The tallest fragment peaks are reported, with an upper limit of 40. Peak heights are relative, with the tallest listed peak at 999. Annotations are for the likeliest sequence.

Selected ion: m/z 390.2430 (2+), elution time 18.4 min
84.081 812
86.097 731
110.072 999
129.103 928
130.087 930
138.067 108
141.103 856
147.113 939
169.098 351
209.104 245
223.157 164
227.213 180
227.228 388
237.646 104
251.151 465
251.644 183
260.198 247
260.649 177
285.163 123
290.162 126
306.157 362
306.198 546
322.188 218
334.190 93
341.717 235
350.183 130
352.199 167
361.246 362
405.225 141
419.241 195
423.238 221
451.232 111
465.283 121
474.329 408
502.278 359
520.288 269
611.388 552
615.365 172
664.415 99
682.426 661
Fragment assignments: {"y1 +K": 147.113, "y2 +L": 260.198, "y3 +T": 361.246, "y4 +L": 474.329, "y5 +H": 611.388, "y5 2+": 306.198, "y6 +A": 682.426, "y6 2+": 341.717, "b2 +PA": 169.098, "b3 +H": 306.157, "b4 +L": 419.241, "b5 +T": 520.288, "b5 2+": 260.649, "y1-H2O": 129.103, "y1-NH3": 130.087, "y6-H2O": 664.415, "b5-H2O": 502.278, "b5-H2O 2+": 251.644, "b6-H2O": 615.365, "a2": 141.103, "int AH": 209.104, "int HL-CO": 223.157, "int HL": 251.151, "int AHL": 322.188, "int HLT-H2O": 334.190, "int HLT": 352.199, "int AHLT": 423.238, "int HLTL": 465.283, "Imm-K-NH3": 84.081, "Imm-L/I": 86.097, "Imm-H": 110.072}
Ranking:
  PAHLTLK - 0.99
Elemental formula: C36H62N10O9
Theoretical neutral mass: 778.4701 Da
Share of listed intensity explained: 90%
Backbone bonds with an ion: 6 of 6
Neutral mass: 778.471 Da

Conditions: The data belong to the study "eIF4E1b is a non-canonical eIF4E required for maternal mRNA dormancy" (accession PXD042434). The sample originates from Danio rerio. Digestion protease: trypsin. Fragmentation used: HCD.